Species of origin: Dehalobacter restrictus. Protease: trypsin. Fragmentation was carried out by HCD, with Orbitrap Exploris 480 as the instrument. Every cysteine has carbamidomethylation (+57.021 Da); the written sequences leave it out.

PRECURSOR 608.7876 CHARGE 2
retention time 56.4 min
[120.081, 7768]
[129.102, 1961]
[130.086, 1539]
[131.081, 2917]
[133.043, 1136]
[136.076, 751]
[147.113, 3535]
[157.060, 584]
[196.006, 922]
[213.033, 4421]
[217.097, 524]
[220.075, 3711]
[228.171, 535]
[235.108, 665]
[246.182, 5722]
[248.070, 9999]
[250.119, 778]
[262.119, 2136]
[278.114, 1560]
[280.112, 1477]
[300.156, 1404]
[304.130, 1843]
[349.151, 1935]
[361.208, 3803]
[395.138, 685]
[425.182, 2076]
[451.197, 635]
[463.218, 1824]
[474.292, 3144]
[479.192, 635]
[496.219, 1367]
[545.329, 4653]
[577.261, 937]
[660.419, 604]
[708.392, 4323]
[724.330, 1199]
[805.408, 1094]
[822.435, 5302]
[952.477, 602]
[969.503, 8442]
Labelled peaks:
147.11,y1 +K
246.18,y2 +V
361.21,y3 +D
474.29,y4 +L
545.33,y5 +A
708.39,y6 +Y
822.44,y7 +N
969.50,y8 +F
248.07,b2 +SC
395.14,b3 +F
129.10,y1-H2O
130.09,y1-NH3
228.17,y2-H2O
805.41,y7-NH3
952.48,y8-NH3
220.08,a2
235.11,int. YA
250.12,int. NY-CO
262.12,int. FN
278.11,int. NY
300.16,int. ALD
349.15,int. NYA
425.18,int. FNY
463.22,int. YALD
496.22,int. FNYA
120.08,immonium F
133.04,immonium C(cam)
136.08,immonium Y
ID: SCFNYALDVK
Probability: 99%
PTMs: only the fixed ones
Formula: C54H81N13O17S
Calculated monoisotopic mass: 1215.5594 Da
Error: +1.0 ppm
Species: Dehalobacter restrictus